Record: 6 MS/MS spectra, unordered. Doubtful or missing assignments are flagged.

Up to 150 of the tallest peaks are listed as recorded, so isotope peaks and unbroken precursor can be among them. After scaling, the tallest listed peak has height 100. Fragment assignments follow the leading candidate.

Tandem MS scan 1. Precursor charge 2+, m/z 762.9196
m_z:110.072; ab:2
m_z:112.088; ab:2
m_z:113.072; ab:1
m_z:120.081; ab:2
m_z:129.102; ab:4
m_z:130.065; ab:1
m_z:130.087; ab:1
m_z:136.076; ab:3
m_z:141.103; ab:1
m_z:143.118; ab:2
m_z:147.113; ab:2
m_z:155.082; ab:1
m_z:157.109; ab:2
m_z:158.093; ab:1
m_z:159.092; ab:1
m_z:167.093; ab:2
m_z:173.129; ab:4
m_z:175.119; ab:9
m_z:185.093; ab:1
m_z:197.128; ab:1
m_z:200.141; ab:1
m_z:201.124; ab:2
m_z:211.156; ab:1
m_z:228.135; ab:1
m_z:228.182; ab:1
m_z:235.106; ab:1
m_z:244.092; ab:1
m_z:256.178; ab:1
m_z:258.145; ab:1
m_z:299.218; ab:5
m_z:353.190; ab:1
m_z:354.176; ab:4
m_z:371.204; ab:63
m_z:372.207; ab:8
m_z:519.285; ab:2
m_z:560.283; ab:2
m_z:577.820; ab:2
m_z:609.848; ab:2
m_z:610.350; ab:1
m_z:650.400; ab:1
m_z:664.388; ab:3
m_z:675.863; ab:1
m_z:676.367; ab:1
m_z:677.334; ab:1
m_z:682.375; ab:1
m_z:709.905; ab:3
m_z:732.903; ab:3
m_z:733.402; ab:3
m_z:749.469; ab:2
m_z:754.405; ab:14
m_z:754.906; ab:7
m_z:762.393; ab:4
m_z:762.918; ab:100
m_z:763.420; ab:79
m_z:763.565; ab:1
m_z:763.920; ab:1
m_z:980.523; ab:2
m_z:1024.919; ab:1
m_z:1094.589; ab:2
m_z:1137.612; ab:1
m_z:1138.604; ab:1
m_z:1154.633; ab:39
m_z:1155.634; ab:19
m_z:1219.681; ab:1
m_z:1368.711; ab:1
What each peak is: 110.072 H immonium | 112.088 R-NH3 immonium | 136.076 Y immonium | 157.109 y1-H2O | 158.093 y1-NH3 | 175.119 y1 | 197.128 internal PV | 228.182 a2 | 256.178 b2 | 353.190 b3-H2O | 354.176 b3-NH3 | 371.204 b3 | 372.207 b3 13C | 577.820 y9 2+ | 675.863 b11 2+ | 676.367 b11 2+ 13C | 754.405 precursor-NH3 2+ | 754.906 precursor-NH3 2+ 13C | 762.918 precursor 2+ | 763.420 precursor 2+ 13C | 763.920 precursor 2+ 13C2 | 980.523 b8 | 1137.612 y9-NH3 | 1154.633 y9 | 1155.634 y9 13C
Interpretation: RVDPVYIHLAE(cam)R (confidence 45%); or RVDPVYIH(cam)LAER (confidence 30%)
Localization is not certain.

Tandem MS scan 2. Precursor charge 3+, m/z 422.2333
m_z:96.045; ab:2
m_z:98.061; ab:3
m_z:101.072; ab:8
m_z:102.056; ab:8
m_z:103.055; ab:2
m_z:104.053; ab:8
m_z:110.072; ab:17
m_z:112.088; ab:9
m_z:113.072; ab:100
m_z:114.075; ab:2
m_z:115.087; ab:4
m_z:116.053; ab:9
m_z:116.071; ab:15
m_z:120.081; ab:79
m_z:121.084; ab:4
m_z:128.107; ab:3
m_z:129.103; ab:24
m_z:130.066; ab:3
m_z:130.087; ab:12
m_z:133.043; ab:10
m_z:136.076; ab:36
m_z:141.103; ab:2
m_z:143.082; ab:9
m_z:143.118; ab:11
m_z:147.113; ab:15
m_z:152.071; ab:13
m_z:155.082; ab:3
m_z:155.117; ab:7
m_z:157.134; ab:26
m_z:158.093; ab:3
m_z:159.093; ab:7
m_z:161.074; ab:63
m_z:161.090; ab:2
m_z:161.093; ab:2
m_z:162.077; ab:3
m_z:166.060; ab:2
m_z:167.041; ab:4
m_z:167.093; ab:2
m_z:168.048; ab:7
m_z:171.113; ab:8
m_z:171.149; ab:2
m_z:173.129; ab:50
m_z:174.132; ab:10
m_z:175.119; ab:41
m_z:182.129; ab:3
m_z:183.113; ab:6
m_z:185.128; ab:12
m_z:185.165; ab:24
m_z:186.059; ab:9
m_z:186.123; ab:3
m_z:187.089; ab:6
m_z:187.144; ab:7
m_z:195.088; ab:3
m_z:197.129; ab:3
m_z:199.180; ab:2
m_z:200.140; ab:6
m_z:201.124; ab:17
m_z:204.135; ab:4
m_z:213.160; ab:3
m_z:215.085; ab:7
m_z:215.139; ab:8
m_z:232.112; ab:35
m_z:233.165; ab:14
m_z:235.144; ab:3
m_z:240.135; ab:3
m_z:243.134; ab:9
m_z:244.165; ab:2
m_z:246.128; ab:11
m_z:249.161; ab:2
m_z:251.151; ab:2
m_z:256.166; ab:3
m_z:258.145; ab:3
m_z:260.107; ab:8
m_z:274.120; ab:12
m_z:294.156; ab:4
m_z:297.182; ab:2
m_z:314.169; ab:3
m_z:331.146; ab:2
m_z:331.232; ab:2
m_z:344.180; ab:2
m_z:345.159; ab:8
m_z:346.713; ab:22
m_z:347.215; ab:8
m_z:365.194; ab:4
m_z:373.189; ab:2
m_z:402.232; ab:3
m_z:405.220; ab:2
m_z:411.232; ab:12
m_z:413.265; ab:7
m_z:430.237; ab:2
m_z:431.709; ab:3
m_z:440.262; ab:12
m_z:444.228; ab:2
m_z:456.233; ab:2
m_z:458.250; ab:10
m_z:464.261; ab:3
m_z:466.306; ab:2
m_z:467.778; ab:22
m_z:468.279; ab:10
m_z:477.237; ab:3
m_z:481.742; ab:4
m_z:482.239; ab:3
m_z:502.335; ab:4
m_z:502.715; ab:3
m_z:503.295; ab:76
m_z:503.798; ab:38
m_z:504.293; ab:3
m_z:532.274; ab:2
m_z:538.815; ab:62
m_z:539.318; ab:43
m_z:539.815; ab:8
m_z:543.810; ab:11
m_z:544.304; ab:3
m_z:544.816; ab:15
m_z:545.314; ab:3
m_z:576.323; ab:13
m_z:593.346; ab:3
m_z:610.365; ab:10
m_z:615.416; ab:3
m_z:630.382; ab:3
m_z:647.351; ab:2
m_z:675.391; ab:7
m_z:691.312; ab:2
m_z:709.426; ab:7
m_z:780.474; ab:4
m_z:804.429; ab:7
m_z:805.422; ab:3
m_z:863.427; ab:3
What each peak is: 102.056 E immonium | 104.053 M immonium | 112.088 R-NH3 immonium | 136.076 Y immonium | 158.093 y1-NH3 | 161.074 a1 | 162.077 a1 13C | 175.119 y1 | 232.112 a2 | 256.166 internal AAL | 260.107 b2 | 297.182 y4 2+ | 314.169 internal ALE | 331.146 b3 | 346.713 y5 2+ | 347.215 y5 2+ 13C | 402.232 y6-H2O 2+ | 411.232 y6 2+ | 413.265 y3-NH3 | 444.228 b4 | 467.778 y7 2+ | 468.279 y7 2+ 13C | 503.295 y8 2+ | 503.798 y8 2+ 13C | 538.815 y9 2+ | 539.318 y9 2+ 13C | 539.815 y9 2+ 13C2 | 576.323 y4-NH3 | 593.346 y4 | 675.391 y5-NH3 | 804.429 y6-NH3
Interpretation: (cam)-MAALEVYVRR (confidence 80%); or M(cam)AALEVYVRR (confidence 5%)
Localization is not certain.

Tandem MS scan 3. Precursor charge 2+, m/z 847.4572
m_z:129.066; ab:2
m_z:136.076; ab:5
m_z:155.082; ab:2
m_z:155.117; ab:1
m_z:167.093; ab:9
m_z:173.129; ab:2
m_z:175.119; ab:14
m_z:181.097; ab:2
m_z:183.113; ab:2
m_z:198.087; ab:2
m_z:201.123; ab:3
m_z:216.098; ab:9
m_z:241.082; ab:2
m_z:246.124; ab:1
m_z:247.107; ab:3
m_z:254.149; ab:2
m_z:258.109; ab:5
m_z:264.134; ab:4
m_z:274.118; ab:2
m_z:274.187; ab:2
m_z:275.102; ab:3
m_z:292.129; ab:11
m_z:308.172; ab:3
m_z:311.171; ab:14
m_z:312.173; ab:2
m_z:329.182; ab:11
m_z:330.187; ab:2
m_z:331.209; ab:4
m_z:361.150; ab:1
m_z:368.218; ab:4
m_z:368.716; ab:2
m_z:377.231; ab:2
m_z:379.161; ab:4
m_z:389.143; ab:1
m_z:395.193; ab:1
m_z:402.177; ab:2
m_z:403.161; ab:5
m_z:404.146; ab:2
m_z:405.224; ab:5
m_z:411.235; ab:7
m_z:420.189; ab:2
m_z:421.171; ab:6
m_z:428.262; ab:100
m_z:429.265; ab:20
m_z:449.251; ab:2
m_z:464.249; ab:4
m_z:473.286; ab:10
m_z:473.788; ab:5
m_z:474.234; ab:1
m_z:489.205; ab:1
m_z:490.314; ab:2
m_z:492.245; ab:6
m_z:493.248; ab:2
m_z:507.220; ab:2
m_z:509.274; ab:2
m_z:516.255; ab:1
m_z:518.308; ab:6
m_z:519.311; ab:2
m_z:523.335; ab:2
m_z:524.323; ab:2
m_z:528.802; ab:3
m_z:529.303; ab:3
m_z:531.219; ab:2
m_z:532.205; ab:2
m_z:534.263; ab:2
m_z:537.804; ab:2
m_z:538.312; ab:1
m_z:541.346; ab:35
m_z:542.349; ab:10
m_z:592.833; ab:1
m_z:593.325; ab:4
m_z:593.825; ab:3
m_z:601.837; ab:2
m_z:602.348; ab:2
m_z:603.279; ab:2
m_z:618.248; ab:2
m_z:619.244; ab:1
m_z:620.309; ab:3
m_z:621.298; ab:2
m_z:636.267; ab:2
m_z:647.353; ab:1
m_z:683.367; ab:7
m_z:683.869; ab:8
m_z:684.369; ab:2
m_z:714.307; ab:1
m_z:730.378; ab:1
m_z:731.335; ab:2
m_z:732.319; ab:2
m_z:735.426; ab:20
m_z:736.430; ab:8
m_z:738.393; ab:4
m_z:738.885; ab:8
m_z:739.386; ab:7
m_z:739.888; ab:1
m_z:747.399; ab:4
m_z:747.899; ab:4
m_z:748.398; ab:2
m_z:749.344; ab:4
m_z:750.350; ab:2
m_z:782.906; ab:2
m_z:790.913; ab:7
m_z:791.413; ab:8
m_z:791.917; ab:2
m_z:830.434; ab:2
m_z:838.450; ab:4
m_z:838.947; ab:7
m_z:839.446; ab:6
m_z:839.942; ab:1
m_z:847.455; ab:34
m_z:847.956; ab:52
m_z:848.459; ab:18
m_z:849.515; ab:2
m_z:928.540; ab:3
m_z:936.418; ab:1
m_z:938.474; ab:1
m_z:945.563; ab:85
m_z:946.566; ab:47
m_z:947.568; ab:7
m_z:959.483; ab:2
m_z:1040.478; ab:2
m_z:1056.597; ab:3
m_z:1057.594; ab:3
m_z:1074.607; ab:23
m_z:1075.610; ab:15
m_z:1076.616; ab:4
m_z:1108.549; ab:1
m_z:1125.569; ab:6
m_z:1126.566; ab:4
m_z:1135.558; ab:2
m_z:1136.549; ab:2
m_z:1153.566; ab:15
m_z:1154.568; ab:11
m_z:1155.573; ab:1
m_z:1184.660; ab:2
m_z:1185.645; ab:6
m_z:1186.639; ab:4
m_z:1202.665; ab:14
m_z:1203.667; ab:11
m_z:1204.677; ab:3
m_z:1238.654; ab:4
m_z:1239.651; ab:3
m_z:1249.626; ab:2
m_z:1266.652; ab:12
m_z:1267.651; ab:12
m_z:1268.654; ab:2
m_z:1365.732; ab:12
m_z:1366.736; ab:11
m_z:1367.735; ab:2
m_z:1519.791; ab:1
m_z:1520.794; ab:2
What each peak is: 136.076 Y immonium | 155.082 internal PG | 173.129 a2 | 175.119 y1 | 183.113 b2-H2O | 198.087 internal SQ-H2O | 201.123 b2 | 216.098 internal SQ | 254.149 internal PGV | 258.109 internal QE | 264.134 internal QY-CO | 274.187 y2 | 292.129 internal QY | 308.172 internal LH(cam) | 311.171 b3-H2O | 312.173 b3-H2O 13C | 329.182 b3 | 330.187 b3 13C | 331.209 y3 | 361.150 internal SQY-H2O | 379.161 internal SQY | 403.161 internal YQE-H2O | 405.224 internal PLH(cam) | 411.235 y4-NH3 | 420.189 internal QYQ | 421.171 internal YQE | 428.262 y4 | 429.265 y4 13C | 464.249 a4 | 473.286 y8 2+ | 473.788 y8 2+ 13C | 474.234 b4-H2O | 492.245 b4 | 493.248 b4 13C | 507.220 internal SQYQ | 518.308 internal PLH(cam)L | 519.311 internal PLH(cam)L 13C | 524.323 y5-NH3 | 528.802 y9-H2O 2+ | 529.303 y9-H2O 2+ 13C | 537.804 y9 2+ | 541.346 y5 | 542.349 y5 13C | 592.833 y10-H2O 2+ | 593.325 y10-NH3 2+ | 593.825 y10-NH3 2+ 13C | 601.837 y10 2+ | 603.279 b5-NH3 | 620.309 b5 | 683.367 y11 2+ | 683.869 y11 2+ 13C | 684.369 y11 2+ 13C2 | 731.335 b6-H2O | 732.319 b6-NH3 | 735.426 y6 | 736.430 y6 13C | 738.393 y12-H2O 2+ | 738.885 y12-NH3 2+ | 739.386 y12-NH3 2+ 13C | 739.888 y12-NH3 2+ 13C2 | 747.399 y12 2+ | 747.899 y12 2+ 13C | 748.398 y12 2+ 13C2 | 749.344 b6 | 750.350 b6 13C | 790.913 y13 2+ | 791.413 y13 2+ 13C | 791.917 y13 2+ 13C2 | 838.450 precursor-H2O 2+ | 838.947 precursor-NH3 2+ | 839.446 precursor-NH3 2+ 13C | 839.942 precursor-NH3 2+ 13C2 | 847.455 precursor 2+ | 847.956 precursor 2+ 13C | 848.459 precursor 2+ 13C2 | 928.540 y8-NH3 | 945.563 y8 | 946.566 y8 13C | 947.568 y8 13C2 | 959.483 b8 | 1056.597 y9-H2O | 1057.594 y9-H2O 13C | 1074.607 y9 | 1075.610 y9 13C | 1076.616 y9 13C2 | 1125.569 a9 | 1126.566 a9 13C | 1135.558 b9-H2O | 1153.566 b9 | 1154.568 b9 13C | 1155.573 b9 13C2 | 1184.660 y10-H2O | 1185.645 y10-NH3 | 1186.639 y10-NH3 13C | 1202.665 y10 | 1203.667 y10 13C | 1204.677 y10 13C2 | 1238.654 a10 | 1239.651 a10 13C | 1249.626 b10-NH3 | 1266.652 b10 | 1267.651 b10 13C | 1268.654 b10 13C2 | 1365.732 y11 | 1366.736 y11 13C | 1367.735 y11 13C2 | 1519.791 b13 | 1520.794 b13 13C
Interpretation: LSQYQEPLH(cam)LPGVR (confidence 90%)
Theoretical neutral mass: 1692.8948 Da

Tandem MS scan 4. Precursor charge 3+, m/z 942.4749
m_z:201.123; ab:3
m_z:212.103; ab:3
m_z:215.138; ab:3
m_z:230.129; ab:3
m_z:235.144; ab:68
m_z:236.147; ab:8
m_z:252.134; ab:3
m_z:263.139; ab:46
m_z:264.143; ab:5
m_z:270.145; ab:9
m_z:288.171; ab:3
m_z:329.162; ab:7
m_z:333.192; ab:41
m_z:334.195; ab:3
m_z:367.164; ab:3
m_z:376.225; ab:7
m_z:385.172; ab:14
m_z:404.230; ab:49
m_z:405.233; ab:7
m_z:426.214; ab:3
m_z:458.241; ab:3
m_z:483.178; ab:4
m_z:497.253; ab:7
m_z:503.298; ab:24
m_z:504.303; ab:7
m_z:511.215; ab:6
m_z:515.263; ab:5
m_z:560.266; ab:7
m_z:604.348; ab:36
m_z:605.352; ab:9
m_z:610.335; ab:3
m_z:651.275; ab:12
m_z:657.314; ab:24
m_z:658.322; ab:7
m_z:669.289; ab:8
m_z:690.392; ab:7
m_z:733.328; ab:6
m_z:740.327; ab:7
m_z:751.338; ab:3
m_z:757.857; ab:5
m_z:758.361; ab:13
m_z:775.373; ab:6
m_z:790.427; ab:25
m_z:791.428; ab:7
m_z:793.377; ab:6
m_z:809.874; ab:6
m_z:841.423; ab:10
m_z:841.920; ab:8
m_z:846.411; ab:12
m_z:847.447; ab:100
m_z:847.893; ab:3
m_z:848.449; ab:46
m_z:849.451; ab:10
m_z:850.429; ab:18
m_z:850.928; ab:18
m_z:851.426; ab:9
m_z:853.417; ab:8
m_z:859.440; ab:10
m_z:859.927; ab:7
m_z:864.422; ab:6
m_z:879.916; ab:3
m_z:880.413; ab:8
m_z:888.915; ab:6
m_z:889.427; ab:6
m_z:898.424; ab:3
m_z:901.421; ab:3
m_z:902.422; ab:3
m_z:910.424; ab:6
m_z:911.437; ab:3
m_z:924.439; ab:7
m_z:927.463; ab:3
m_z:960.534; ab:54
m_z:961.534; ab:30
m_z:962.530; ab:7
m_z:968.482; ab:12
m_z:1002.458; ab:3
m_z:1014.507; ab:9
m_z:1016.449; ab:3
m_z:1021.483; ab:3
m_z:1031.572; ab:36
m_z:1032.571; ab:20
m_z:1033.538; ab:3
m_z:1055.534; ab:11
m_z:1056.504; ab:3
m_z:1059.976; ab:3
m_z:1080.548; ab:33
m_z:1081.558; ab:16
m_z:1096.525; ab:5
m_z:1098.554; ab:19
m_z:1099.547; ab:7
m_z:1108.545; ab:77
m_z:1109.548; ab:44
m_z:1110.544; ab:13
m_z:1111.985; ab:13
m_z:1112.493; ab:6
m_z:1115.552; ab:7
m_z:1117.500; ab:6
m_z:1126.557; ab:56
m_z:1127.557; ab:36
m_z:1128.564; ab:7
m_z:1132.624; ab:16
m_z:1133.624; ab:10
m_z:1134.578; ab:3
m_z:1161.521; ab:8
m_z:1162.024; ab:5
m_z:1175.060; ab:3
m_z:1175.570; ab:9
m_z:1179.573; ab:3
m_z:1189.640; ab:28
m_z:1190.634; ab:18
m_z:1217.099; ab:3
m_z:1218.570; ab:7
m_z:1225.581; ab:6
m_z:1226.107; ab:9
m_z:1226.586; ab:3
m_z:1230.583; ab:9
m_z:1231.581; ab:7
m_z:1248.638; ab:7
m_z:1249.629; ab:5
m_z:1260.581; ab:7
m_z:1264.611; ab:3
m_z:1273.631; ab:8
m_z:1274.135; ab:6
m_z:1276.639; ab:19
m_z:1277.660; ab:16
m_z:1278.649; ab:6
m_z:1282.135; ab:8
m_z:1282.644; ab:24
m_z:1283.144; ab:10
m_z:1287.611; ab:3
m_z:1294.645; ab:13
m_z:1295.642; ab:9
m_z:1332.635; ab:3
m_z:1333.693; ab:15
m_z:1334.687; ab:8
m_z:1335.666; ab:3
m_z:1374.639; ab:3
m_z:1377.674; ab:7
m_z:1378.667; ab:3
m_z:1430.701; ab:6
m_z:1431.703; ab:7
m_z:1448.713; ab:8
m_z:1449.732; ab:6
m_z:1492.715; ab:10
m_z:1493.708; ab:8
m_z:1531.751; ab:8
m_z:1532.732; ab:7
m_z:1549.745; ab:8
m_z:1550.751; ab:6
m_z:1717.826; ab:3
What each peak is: no assignments
Interpretation: no reliable match

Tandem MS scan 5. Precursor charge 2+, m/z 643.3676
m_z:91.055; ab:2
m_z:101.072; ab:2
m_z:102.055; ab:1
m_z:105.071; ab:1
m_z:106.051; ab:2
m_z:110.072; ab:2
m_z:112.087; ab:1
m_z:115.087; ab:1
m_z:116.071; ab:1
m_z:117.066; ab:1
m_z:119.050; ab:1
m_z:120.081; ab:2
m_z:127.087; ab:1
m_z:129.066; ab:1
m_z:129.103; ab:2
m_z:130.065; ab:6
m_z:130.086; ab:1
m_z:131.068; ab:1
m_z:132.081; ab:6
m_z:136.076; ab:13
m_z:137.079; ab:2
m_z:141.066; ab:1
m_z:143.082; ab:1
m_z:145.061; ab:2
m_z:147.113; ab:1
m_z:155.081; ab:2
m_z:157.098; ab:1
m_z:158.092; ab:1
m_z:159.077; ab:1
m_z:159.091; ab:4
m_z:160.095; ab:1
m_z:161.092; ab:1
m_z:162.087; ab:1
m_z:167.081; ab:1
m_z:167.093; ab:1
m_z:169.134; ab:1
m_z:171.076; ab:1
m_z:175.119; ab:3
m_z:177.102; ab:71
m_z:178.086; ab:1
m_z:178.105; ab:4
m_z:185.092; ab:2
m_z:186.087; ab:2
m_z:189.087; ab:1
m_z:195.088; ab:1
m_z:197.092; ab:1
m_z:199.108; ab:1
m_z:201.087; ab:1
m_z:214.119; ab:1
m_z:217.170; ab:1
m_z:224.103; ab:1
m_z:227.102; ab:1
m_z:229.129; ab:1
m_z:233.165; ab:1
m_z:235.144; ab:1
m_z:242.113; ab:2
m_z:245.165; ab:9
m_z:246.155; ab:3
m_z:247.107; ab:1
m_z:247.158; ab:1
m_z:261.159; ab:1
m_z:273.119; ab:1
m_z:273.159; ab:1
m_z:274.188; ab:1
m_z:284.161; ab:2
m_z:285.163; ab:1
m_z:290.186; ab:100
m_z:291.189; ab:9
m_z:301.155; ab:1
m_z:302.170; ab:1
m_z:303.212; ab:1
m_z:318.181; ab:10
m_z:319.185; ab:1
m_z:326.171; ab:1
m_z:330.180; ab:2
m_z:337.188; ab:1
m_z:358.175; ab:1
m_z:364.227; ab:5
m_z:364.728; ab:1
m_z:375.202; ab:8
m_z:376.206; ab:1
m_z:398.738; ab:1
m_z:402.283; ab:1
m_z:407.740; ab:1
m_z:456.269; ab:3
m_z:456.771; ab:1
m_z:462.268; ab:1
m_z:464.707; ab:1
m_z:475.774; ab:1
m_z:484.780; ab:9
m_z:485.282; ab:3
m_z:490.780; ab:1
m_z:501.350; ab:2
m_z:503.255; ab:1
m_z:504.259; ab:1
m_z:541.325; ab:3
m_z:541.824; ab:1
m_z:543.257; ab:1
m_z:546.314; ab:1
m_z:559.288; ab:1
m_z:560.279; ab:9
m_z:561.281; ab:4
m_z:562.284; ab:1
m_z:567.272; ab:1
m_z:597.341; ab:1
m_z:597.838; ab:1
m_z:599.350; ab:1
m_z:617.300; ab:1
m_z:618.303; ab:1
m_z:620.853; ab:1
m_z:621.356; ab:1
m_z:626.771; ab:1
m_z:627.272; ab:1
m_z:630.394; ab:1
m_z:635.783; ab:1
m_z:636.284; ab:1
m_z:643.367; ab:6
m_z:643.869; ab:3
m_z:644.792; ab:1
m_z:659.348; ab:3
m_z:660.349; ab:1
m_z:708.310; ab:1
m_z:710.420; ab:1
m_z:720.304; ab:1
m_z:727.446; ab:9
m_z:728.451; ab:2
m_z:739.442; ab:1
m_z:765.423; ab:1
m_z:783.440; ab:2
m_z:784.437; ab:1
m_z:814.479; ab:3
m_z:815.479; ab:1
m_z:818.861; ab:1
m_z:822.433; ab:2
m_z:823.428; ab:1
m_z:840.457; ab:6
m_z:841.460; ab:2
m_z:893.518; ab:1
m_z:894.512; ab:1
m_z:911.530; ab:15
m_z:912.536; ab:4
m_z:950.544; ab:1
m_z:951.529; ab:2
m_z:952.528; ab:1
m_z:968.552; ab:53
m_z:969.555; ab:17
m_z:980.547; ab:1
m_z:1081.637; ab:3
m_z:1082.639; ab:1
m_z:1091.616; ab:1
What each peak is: 102.055 E immonium | 112.087 R-NH3 immonium | 120.081 F immonium | 127.087 internal GP-CO | 129.103 y1-H2O | 130.086 y1-NH3 | 147.113 y1 | 155.081 internal GP | 157.098 internal PS-CO | 167.081 internal PS-H2O | 177.102 a1 | 178.105 a1 13C | 185.092 internal PS | 199.108 internal PE-CO | 224.103 internal GPS-H2O | 227.102 internal PE | 242.113 internal GPS | 290.186 a2 | 291.189 a2 13C | 303.212 y2 | 318.181 b2 | 319.185 b2 13C | 326.171 internal PEV | 364.227 y6 2+ | 364.728 y6 2+ 13C | 375.202 b3 | 376.206 b3 13C | 398.738 y7-H2O 2+ | 402.283 y3 | 407.740 y7 2+ | 456.269 y8 2+ | 456.771 y8 2+ 13C | 475.774 y9-H2O 2+ | 484.780 y9 2+ | 485.282 y9 2+ 13C | 501.350 y4 | 541.325 y10 2+ | 541.824 y10 2+ 13C | 559.288 b5 | 630.394 y5 | 643.367 precursor 2+ | 643.869 precursor 2+ 13C | 710.420 y6-NH3 | 727.446 y6 | 728.451 y6 13C | 814.479 y7 | 815.479 y7 13C | 893.518 y8-H2O | 894.512 y8-NH3 | 911.530 y8 | 912.536 y8 13C | 950.544 y9-H2O | 951.529 y9-NH3 | 952.528 y9-NH3 13C | 968.552 y9 | 969.555 y9 13C | 1081.637 y10 | 1082.639 y10 13C
Interpretation: (cam)-FIGPSPEVVRK (confidence 70%)

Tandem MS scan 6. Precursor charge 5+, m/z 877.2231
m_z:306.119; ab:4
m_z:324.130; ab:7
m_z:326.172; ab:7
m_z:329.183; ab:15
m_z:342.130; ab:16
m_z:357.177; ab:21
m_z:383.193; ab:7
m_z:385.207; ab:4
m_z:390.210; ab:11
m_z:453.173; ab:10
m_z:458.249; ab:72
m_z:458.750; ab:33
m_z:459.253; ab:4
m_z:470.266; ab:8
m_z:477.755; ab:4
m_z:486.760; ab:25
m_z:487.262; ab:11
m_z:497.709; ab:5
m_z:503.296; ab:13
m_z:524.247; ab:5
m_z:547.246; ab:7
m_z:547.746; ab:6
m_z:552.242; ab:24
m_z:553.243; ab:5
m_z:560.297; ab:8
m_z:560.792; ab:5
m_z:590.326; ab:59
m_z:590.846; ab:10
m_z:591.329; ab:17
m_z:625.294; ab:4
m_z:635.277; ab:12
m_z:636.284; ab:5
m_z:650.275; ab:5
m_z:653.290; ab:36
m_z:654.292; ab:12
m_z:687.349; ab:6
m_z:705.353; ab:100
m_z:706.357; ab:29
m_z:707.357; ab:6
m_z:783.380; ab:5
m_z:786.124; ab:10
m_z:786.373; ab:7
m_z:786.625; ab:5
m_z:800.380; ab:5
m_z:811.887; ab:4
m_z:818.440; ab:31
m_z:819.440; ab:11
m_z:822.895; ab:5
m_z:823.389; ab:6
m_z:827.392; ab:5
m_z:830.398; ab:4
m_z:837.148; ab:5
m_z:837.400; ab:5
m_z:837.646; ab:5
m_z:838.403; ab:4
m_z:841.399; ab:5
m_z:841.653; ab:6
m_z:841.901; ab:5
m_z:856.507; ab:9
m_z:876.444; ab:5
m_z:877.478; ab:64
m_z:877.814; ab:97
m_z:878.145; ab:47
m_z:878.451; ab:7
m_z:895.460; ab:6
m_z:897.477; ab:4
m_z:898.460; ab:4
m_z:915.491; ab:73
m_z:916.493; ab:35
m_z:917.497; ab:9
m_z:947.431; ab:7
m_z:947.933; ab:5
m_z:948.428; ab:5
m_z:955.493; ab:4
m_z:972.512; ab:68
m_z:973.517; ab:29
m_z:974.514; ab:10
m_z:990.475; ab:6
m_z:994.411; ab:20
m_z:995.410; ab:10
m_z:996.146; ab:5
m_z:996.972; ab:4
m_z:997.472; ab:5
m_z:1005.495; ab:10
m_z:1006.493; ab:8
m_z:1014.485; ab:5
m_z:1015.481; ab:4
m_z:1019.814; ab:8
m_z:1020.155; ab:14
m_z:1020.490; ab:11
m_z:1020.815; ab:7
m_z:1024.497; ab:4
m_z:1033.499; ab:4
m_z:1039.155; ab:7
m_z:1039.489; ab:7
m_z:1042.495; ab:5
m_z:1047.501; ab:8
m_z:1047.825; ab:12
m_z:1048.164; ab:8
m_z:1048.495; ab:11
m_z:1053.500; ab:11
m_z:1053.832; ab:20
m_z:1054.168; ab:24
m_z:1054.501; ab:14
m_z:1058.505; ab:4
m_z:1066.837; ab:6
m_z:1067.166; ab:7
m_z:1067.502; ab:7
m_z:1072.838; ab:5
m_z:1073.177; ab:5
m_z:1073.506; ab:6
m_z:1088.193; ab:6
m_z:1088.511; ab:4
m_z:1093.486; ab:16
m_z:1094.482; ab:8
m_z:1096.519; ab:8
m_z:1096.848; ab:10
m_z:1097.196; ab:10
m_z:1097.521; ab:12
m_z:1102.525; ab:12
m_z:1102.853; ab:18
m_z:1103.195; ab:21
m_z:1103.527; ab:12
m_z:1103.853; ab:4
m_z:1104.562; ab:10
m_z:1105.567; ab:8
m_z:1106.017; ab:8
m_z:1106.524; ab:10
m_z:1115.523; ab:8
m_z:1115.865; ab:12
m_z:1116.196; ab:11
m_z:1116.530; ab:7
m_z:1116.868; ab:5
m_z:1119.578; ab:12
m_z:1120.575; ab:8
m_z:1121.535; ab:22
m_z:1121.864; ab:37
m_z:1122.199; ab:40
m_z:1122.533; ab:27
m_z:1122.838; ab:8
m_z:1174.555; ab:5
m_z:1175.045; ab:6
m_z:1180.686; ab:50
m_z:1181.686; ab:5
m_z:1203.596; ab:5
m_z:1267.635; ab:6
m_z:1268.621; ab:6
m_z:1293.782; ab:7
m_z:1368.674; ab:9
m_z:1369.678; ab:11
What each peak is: 306.119 b3-H2O | 324.130 b3 | 326.172 internal PLD | 329.183 internal LNT | 342.130 internal PED | 383.193 internal GPLD | 390.210 y3 | 453.173 b4 | 458.249 y8 2+ | 458.750 y8 2+ 13C | 459.253 y8 2+ 13C2 | 477.755 y9-H2O 2+ | 486.760 y9 2+ | 487.262 y9 2+ 13C | 497.709 b9 2+ | 503.296 y4 | 524.247 a5 | 547.246 b10 2+ | 547.746 b10 2+ 13C | 552.242 b5 | 553.243 b5 13C | 560.297 y10 2+ | 590.326 y5 | 591.329 y5 13C | 625.294 a6 | 635.277 b6-H2O | 636.284 b6-H2O 13C | 653.290 b6 | 654.292 b6 13C | 687.349 y6-H2O | 705.353 y6 | 706.357 y6 13C | 707.357 y6 13C2 | 818.440 y7 | 819.440 y7 13C | 838.403 y37 5+ | 897.477 y8-H2O | 898.460 y8-NH3 | 915.491 y8 | 916.493 y8 13C | 917.497 y8 13C2 | 955.493 y9-NH3 | 972.512 y9 | 973.517 y9 13C | 974.514 y9 13C2 | 994.411 b9 | 995.410 b9 13C | 1088.511 b29 3+ | 1093.486 b10 | 1094.482 b10 13C | 1097.196 y29 3+ | 1119.578 y10 | 1120.575 y10 13C | 1203.596 y11-NH3
Interpretation: HGEEVTPEDVLSAAMYPDVFAH(cam)FKDFTATFGPLDSLNTR (confidence 15%); or HGEEVTPEDVLSAAMYPDVFAHFK(cam)DFTATFGPLDSLNTR (confidence 10%); or HGEEVTPEDVLSAAMYPDVFAHFKD(cam)FTATFGPLDSLNTR (confidence 5%)
Localization is not certain.

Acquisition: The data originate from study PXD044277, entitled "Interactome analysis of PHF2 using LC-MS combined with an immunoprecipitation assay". Material from Homo sapiens was analysed. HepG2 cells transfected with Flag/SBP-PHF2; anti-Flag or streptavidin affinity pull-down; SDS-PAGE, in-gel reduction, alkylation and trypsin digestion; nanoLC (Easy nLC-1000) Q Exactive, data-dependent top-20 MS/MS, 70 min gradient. Sample details: strain: HepG2; material: cells; genotype: overexpression of Flag/SBP-tagged PHF2; extract: streptavidin affinity pull-down; treatment: bait: Flag/SBP-PHF2. Digestion enzyme: trypsin. Tandem mass spectra were obtained on Q Exactive by means of HCD fragmentation.